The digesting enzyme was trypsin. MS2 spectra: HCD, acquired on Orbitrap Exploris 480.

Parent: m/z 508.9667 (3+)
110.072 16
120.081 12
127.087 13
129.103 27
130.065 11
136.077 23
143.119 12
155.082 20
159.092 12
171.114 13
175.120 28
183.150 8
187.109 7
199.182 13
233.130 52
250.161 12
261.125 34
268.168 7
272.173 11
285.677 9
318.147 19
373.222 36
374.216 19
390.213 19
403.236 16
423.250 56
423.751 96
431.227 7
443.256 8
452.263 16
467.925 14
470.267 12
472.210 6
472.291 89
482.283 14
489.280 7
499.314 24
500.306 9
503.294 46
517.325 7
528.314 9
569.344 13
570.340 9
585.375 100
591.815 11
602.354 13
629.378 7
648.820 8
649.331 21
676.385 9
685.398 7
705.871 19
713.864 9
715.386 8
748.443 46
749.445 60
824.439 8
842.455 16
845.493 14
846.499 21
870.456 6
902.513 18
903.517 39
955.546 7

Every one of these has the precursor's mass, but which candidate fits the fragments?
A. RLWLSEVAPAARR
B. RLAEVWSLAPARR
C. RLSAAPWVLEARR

B = RLAEVWSLAPARR. The b and y ion matches total 4 for A, 10 for B and 1 for C.

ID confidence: 99%
Matched peaks:
m/z 127.087: b2-NH3 2+
m/z 159.092: imm(W)
m/z 175.120: y1
m/z 250.161: y4 2+
m/z 285.677: y5 2+
m/z 452.263: b4-H2O
m/z 470.267: b4
m/z 482.283: y4-NH3
m/z 499.314: y4
m/z 503.294: precursor-NH3 3+
m/z 528.314: y9 2+
m/z 569.344: b5
m/z 570.340: y5
m/z 676.385: y12-NH3 2+
m/z 824.439: b7-H2O
m/z 842.455: b7
m/z 955.546: b8
Likely co-fragmented peptide: LGPYLVTPR [z=2] - b2 171.114, b3 268.168, y2 272.173, y3 373.222, y4 472.291, y5 585.375, y6 748.443, y7 845.493, y8 902.513